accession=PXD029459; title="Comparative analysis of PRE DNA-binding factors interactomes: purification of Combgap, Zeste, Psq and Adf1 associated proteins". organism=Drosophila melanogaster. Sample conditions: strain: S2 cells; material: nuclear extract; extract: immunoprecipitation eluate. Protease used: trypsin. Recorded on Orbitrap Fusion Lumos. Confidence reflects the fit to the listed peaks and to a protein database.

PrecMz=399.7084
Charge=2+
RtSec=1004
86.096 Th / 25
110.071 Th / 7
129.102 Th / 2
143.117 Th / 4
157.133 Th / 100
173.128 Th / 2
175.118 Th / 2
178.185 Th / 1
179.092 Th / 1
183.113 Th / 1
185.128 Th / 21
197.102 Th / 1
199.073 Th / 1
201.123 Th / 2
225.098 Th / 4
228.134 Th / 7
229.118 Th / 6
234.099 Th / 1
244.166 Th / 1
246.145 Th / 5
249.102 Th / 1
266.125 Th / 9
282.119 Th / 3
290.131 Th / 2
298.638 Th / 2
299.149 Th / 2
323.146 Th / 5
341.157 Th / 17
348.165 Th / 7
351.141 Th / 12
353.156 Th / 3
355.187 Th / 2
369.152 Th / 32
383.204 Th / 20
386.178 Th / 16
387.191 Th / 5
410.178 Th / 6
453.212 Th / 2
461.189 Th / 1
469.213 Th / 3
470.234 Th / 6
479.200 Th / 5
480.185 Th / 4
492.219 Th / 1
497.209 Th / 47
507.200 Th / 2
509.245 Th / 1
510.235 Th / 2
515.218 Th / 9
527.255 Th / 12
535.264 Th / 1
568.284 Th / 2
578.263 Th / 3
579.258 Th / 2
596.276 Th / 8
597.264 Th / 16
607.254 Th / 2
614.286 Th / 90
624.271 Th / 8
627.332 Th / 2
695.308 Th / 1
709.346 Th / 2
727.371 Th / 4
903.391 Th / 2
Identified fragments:
246.145 → y2 +QV
383.204 → y3 +H
470.234 → y4 +S
527.255 → y5 +G
614.286 → y6 +S
727.371 → y7 +L
185.128 → b2 +AL
228.134 → y2-H2O
229.118 → y2-NH3
453.212 → y4-NH3
509.245 → y5-H2O
510.235 → y5-NH3
596.276 → y6-H2O
597.264 → y6-NH3
298.638 → y6-H2O²⁺
355.187 → y7-H2O²⁺
535.264 → b6-H2O
157.133 → a2
244.166 → a3
173.128 → internal LS-CO
183.113 → internal LS-H2O
197.102 → internal SH-CO
201.123 → internal LS
225.098 → internal SH
266.125 → internal HQ
282.119 → internal GSH
353.156 → internal SHQ
369.152 → internal SGSH
410.178 → internal GSHQ
86.096 → imm(L/I)
110.071 → imm(H)
Candidate sequences:
1. ALSGSHQV, near certain, 99%
Modified residues: none
Calculated monoisotopic mass: 797.4032 Da
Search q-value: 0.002
Source protein: Endoplasmic reticulum chaperone BiP (Hsc70-3, P29844)
Residues: 298-305
Measured neutral mass: 797.402 Da
Specificity: one end was not made by the enzyme